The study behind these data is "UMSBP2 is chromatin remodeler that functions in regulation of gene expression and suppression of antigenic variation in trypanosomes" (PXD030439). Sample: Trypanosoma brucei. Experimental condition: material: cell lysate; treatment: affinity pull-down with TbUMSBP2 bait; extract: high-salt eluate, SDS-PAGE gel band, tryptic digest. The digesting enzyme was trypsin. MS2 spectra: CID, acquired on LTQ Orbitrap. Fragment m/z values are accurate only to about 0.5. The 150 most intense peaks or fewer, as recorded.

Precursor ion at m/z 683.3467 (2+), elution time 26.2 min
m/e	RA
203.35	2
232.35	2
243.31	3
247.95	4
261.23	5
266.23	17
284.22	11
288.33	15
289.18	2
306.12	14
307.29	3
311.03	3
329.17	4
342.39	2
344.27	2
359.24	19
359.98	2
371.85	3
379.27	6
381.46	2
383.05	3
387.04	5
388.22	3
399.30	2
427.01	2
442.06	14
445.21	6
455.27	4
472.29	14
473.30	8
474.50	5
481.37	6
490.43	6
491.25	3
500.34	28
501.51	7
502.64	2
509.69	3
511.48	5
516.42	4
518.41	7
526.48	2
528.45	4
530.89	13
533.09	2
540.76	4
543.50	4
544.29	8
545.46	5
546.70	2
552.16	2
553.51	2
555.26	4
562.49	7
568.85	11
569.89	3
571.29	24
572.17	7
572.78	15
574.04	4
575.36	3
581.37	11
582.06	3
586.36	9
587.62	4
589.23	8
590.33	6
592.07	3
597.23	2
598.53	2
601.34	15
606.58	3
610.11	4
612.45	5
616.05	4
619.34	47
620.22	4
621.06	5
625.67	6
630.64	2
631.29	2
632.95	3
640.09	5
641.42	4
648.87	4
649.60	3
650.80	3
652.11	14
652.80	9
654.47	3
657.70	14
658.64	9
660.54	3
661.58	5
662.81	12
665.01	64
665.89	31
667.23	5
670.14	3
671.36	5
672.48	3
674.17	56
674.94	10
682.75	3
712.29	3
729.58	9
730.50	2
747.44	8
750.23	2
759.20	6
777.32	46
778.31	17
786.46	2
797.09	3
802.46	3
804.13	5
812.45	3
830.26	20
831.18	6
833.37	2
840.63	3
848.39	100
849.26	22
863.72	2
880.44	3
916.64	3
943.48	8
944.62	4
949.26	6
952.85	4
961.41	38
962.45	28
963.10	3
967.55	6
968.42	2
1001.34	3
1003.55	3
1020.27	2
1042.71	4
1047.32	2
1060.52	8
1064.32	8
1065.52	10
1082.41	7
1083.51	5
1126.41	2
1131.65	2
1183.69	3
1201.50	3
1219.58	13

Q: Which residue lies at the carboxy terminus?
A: Lysine, K.

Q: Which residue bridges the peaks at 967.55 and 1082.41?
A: Delta = 114.86; match: aspartate (D) (residue mass 115.03).

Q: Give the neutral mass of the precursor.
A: With 1.00728 as the proton mass, (m/z − 1.00728) × 2 = 1364.679 Da.

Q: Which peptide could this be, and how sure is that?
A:
  FGTVLASAGYDHK 99%

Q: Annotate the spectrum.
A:
- y(2), 284.22
- y(5), 619.34
- y(7), 777.32
- y(8), 848.39
- y(9), 961.41
- y(10), 1060.52
- y(10)(2+), 530.89
- y(11)(2+), 581.37
- b(3), 306.12
- b(6), 589.23
- b(8), 747.44
- b(10), 967.55
- b(11), 1082.41
- b(12), 1219.58
- y(2)-H2O, 266.23
- y(4)-H2O, 544.29
- y(9)-H2O, 943.48
- y(9)-H2O(2+), 472.29
- b(5)-H2O, 500.34
- b(6)-H2O, 571.29
- b(9)-H2O, 786.46
- parent-H2O(2+), 674.17
- b(5)-H2O M+1, 501.51
- b(6)-H2O M+1, 572.17
- y(5) M+1, 620.22
- y(7) M+1, 778.31
- y(8) M+1, 849.26
- y(9)-H2O M+1, 944.62
- y(9) M+1, 962.45
- b(10) M+1, 968.42
- b(11) M+1, 1083.51

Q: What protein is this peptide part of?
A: Protein transport protein Sec13, putative (Tb10.61.2630, Q388I4), residues 106 to 118.

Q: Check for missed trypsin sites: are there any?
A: No site was missed.

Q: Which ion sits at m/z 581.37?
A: Peak at m/z 581.37, assigned y(11)(2+): the last 11 residues (TVLASAGYDHK), charge 2+.